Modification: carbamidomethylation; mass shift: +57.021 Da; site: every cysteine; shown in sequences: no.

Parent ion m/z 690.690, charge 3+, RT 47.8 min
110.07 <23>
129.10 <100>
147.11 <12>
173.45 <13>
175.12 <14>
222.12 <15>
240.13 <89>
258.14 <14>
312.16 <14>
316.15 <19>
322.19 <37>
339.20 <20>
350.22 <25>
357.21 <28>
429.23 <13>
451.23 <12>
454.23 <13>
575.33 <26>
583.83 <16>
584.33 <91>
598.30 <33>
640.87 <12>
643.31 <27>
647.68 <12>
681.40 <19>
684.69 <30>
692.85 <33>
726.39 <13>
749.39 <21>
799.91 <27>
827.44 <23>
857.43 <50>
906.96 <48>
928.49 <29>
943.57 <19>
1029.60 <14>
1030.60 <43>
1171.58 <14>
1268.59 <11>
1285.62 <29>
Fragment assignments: 175.12 (y1); 240.13 (b2-H2O); 258.14 (b2); 316.15 (internal VDT); 322.19 (y2); 339.20 (b3-H2O); 357.21 (b3); 429.23 (internal VDTL); 451.23 (y3); 454.23 (b4-H2O); 598.30 (y4); 643.31 (y10++); 647.68 (y16+++); 684.69 (prec-H2O+++); 692.85 (y11++); 726.39 (y5); 749.39 (y12++); 799.91 (y13++); 827.44 (y6); 857.43 (y14++); 906.96 (y15++); 928.49 (y7); 1171.58 (y9); 1268.59 (y10-NH3); 1285.62 (y10)
Putative peptide: EKVDTLVNNETTKFEFR 0.99
Mods: none; From protein: Uncharacterized protein (SMUL_1495, A0AA86AL15); Organism: Sulfurospirillum multivorans; Residues whose order the peaks leave open: N9-E10

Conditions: The study's record names Sulfurospirillum multivorans and Sulfurospirillum cavolei NBRC 109482. Recorded for this sample: material: cells; extract: crude extract, short SDS gel cleanup. Digestion of the proteins employed trypsin. MS2 spectra: HCD, acquired on Orbitrap Fusion.